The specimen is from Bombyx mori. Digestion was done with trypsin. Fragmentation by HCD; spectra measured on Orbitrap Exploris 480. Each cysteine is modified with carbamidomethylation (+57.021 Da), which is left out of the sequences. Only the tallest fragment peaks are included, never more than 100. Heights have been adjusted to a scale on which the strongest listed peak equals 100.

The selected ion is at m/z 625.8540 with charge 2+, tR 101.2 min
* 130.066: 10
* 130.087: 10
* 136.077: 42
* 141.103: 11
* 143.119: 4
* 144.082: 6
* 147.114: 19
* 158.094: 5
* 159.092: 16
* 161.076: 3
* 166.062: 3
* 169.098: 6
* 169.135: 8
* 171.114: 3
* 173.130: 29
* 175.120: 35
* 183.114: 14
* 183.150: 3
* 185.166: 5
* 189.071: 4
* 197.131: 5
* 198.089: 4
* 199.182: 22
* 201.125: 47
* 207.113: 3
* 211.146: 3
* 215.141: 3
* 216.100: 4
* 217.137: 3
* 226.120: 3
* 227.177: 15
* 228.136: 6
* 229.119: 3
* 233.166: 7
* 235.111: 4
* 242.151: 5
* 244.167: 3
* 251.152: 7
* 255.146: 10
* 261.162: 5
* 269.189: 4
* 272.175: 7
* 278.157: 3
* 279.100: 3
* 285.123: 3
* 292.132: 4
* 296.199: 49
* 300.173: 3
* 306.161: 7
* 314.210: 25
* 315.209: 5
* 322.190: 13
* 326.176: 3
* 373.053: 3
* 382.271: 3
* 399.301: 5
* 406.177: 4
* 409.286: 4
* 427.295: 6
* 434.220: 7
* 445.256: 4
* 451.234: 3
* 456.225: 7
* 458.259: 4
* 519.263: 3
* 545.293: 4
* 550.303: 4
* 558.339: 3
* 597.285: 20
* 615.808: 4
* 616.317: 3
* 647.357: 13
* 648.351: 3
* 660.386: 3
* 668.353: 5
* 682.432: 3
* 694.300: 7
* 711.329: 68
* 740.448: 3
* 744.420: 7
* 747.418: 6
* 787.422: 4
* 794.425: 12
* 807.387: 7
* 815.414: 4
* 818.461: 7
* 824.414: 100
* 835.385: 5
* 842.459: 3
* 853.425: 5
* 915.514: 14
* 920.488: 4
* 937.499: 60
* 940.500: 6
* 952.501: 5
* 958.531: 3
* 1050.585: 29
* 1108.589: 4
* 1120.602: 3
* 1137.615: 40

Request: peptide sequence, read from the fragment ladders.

The precursor sits at m/z 625.8540 with charge 2+, so the neutral mass is 1249.693 Da.

From the C-terminus, the y series, with water plus one proton (19.018) as its origin:
y1 175.120: +156.102 = R
y2 306.161: +131.041 = M
y3 434.220: +128.059 = Q
y4 597.285: +163.065 = Y
y5 711.329: +114.044 = N
y6 824.414: +113.085 = L/I
y7 937.499: +113.085 = L/I
y8 1050.585: +113.086 = L/I
y9 1137.615: +87.030 = S
Step from the final y ion to the whole peptide (MH+): 113.09 = L/I

b ions read from the N-terminal end; the starting point is a proton (1.007):
b2 201.125: +200.118 = a gap (could be L/I + S, or T + V, in either order)
b3 314.210: +113.085 = L/I
b4 427.295: +113.085 = L/I

The matching peptide is ISLLLNYQMR; 1249.685 Da is its calculated mass. Telling L from I takes more than these masses.

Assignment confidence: 99%
Marked peaks: 824.41 [y6], 711.33 [y5], 937.50 [y7], 296.20 [b3-H2O], 201.13 [b2], 136.08 [immonium Y], 1137.62 [y9], 175.12 [y1], 173.13 [a2], 1050.59 [y8], 314.21 [b3], 199.18 [internal LL-CO], 597.29 [y4], 227.18 [internal LL], 183.11 [b2-H2O], 306.16 [y2], 434.22 [y3], 694.30 [y5-NH3], 807.39 [y6-NH3], 427.30 [b4], 228.14 [internal LN], 158.09 [y1-NH3], 399.30 [a4], 406.18 [internal NYQ], 292.13 [internal YQ], 409.29 [b4-H2O], 519.26 [internal LNYQ]